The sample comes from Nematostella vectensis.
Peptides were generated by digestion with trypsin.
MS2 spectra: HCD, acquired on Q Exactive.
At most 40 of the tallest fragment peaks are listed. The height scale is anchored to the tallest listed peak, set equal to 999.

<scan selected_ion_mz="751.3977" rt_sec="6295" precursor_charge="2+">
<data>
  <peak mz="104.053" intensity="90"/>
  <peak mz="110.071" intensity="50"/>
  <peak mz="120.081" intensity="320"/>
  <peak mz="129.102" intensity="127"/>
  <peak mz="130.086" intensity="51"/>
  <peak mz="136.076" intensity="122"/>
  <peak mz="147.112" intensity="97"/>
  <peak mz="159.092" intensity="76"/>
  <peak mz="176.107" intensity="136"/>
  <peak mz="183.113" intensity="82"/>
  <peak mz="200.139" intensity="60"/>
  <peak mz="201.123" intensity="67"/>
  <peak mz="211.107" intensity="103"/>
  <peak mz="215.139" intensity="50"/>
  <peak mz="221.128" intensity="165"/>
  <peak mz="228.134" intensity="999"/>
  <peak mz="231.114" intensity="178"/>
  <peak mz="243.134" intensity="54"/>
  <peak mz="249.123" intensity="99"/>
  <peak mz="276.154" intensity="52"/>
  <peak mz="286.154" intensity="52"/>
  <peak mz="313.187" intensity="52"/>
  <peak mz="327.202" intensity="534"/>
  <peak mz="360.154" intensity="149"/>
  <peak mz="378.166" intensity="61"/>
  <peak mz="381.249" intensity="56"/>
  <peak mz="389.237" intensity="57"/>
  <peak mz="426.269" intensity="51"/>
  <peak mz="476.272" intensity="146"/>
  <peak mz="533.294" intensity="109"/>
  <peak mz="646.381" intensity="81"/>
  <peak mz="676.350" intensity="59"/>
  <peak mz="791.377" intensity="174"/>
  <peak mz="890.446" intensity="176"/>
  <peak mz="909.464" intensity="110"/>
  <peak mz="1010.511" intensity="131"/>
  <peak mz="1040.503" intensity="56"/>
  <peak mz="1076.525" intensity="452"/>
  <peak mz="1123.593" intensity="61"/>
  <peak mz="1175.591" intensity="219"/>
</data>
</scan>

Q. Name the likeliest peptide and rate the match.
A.
  LNVVWVDAESLEK, probability 99%

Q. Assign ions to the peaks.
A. [(147.11, "y1 +K"), (276.15, "y2 +E"), (389.24, "y3 +L"), (476.27, "y4 +S"), (676.35, "y6 +AE"), (791.38, "y7 +D"), (890.45, "y8 +V"), (1076.53, "y9 +W"), (1175.59, "y10 +V"), (228.13, "b2 +LN"), (327.20, "b3 +V"), (426.27, "b4 +V"), (129.10, "y1-H2O"), (130.09, "y1-NH3"), (211.11, "b2-NH3"), (200.14, "a2"), (183.11, "int. SL-H2O"), (201.12, "int. SL"), (215.14, "int. LE-CO"), (243.13, "int. LE"), (286.15, "int. VW"), (313.19, "int. NVV"), (159.09, "imm(W)")]

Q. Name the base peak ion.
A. Ion b2 is the peak at m/z 228.134: the first 2 residues (LN), charge 1+.

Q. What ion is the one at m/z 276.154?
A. You are looking at y2 at m/z 276.154, which corresponds to the last 2 residues (EK), charge 1+.